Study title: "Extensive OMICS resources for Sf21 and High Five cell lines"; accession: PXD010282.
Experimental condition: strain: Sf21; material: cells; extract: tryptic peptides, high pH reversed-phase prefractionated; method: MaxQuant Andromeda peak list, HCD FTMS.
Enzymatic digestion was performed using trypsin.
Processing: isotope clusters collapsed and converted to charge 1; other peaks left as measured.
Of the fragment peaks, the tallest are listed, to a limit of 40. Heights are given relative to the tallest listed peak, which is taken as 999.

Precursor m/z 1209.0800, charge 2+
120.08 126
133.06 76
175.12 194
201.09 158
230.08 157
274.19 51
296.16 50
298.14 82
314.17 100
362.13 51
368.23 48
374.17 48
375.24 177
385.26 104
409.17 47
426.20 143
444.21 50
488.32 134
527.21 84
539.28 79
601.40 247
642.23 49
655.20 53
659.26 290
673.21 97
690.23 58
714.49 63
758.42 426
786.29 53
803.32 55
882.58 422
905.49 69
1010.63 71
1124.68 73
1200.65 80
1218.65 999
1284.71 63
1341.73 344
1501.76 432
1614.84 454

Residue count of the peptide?
Number of residues: 22.

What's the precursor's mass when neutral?
Applying (m/z − 1.00728) × 2 yields 2416.145 Da.

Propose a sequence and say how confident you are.
#1 SSDGDNNILC[Carbamidomethyl]GC[Carbamidomethyl]NQPAILLTVR (confidence 0.99)

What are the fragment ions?
175.12 -> y1 +R, 274.19 -> y2 +V, 375.24 -> y3 +T, 488.32 -> y4 +L, 601.40 -> y5 +L, 714.49 -> y6 +I, 882.58 -> y8 +PA, 1010.63 -> y9 +Q, 1124.68 -> y10 +N, 1284.71 -> y11 +C[Carbamidomethyl], 1341.73 -> y12 +G, 1501.76 -> y13 +C[Carbamidomethyl], 1614.84 -> y14 +L, 690.23 -> b7, 803.32 -> b8 +I, 673.21 -> b7-NH3, 786.29 -> b8-NH3, 230.08 -> int(DN)

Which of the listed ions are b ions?
b7 and b8.

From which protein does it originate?
DNA topoisomerase (LOC118264684, A0A9R0CY08, Spodoptera frugiperda), residues 837 to 858; it is shared, with other genes numbering 1.